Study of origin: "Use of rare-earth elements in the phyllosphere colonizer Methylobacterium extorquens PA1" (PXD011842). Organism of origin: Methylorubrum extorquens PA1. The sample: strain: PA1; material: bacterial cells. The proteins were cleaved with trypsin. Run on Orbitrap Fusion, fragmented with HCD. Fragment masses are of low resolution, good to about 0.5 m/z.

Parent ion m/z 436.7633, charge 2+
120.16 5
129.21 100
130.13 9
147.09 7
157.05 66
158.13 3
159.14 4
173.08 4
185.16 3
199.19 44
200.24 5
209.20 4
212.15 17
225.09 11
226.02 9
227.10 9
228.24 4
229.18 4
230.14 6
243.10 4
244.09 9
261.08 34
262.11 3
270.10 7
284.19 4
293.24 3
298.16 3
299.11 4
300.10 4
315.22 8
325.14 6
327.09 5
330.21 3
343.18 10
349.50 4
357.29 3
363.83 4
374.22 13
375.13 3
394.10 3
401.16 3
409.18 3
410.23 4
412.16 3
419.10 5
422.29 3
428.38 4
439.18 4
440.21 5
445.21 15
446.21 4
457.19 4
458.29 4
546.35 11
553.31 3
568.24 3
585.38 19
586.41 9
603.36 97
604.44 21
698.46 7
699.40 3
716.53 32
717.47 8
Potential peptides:
  (+43.01)-LIGTALNK, 85%
Mods: carbamylation on the N-terminus
Calculated mass: 871.5127 Da
Precursor error: -0.8 ppm
Explained intensity: 65%
Bond coverage: 7 of 7
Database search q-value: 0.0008
Stretches of unproven order: none
Assignments:
a1 or y1-H2O 129.21
y1 147.09
b1 157.05
y2-H2O 243.10
y2-NH3 244.09
y2 261.08
b2 270.10
a3 299.11
b3 327.09
y3 374.22
y3 iso1 375.13
b4-H2O 410.23
y4 445.21
y4 iso1 446.21
y5 546.35
y6-H2O 585.38
y6-H2O iso1 586.41
y6 603.36
y6 iso1 604.44
y7 716.53
y7 iso1 717.47